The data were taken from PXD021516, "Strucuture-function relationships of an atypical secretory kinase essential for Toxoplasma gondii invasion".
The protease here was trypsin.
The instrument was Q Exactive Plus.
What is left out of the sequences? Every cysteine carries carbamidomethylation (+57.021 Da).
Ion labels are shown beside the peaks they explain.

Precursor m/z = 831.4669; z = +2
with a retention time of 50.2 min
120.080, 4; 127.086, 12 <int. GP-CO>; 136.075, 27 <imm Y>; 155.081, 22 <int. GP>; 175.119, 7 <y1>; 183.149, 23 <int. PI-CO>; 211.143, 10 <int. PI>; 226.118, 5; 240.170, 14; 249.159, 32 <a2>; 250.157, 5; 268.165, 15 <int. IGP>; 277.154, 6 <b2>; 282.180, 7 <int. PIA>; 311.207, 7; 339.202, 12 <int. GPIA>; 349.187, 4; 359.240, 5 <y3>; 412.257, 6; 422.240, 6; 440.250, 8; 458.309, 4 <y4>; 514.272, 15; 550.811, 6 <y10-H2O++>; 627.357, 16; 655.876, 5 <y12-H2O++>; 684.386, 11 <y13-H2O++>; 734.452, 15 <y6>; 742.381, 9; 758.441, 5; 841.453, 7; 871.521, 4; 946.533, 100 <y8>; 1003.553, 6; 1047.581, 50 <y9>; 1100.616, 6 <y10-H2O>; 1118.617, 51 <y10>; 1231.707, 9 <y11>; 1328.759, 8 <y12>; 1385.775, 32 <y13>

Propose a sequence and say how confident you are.
1. YIGPIATPDYIVIAR - 99%

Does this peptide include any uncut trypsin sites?
Count: 0.